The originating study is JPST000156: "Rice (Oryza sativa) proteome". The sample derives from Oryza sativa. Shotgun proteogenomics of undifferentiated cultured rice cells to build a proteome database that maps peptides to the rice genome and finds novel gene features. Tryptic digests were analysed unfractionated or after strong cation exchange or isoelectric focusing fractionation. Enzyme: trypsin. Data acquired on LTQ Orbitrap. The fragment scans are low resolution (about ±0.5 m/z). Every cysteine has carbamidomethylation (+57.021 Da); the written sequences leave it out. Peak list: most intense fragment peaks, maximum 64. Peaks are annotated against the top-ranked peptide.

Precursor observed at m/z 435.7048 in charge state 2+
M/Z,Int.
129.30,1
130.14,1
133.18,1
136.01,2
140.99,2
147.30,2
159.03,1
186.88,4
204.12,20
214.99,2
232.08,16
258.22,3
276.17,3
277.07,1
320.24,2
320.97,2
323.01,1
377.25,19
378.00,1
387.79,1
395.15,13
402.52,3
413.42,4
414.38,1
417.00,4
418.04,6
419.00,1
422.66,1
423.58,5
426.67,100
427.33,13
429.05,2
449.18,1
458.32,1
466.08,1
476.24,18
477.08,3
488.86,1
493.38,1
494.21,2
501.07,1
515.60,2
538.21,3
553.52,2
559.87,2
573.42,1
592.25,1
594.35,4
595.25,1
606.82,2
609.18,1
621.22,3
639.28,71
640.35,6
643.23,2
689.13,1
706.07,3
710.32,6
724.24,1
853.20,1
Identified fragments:
147.30	y1 +K
276.17	y2 +E
377.25	y3 +T
476.24	y4 +V
639.28	y5 +Y
710.32	y6 +A
232.08	b2 +CA
395.15	b3 +Y
258.22	y2-H2O
204.12	a2
426.67	prec-H2O^2+
477.08	y4 M+1
640.35	y5 M+1
Possible identities:
1. CAYVTEK (very strong)
Mods: only the fixed ones
Elemental formula: C37H59N9O13S
Calculated mass: 869.3953 Da
Share of listed intensity explained: 73%
Bond coverage: 6 of 6
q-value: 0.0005
Organism: Oryza sativa
Order not shown by the fragments: none